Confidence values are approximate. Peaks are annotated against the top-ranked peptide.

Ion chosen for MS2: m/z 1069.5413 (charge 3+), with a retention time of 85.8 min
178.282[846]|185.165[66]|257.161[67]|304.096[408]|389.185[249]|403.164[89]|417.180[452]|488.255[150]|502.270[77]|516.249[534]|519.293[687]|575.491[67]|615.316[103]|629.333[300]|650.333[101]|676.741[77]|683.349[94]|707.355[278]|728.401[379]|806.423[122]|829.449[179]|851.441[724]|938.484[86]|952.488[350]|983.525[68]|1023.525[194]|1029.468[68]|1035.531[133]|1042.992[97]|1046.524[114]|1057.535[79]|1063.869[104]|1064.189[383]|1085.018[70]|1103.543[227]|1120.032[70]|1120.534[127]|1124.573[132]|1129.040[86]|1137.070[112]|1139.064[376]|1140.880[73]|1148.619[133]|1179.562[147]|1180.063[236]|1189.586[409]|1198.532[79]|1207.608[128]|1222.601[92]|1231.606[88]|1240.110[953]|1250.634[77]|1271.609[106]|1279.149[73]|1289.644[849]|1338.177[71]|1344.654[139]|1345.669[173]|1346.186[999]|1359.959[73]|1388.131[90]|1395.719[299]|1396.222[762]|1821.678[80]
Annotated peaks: y24++ (1346.186), y22++ (1240.110), y23++ (1289.644), y25++ M+1 (1396.222), y4+ (519.293), b5+ (516.249), b4+ (417.180), y21++ (1189.586), b3+ (304.096), b7+ (728.401), y20++ (1139.064), b6+ (629.333), y25++ (1395.719), y6+ (707.355), a4+ (389.185), y19++ (1103.543), b8+ (829.449), a5+ (488.255), b25++ (1344.654), y10+ (1148.619), y9+ (1035.531), y7+ (806.423), y18++ (1046.524), b21++ (1137.070), parent-NH3+++ (1063.869), y5+ (650.333), y22-NH3++ (1231.606), y16++ (938.484), y4-NH3+ (502.270), b23++ (1250.634), b24++ (1279.149), b10-H2O+ (983.525), y2-H2O+ (257.161)
Best hit: GMDIVIVTTANTDEEARELLTQVGMPFQK 0.99
Mods: none | Formula: C138H228N36O47S2 | Bonds covered: 17 of 28 | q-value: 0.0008 | Neutral mass: 3205.602 Da

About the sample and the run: Organism(s): Bacillus subtilis subsp. subtilis str. 168. Conditions of this sample: strain: 168; material: cells, soluble proteome; treatment: in-cell crosslinking with DSSO; extract: crosslinked peptides enriched by cation exchange and size exclusion chromatography. Digestion protease: trypsin. The measurements were made on Orbitrap Fusion Lumos.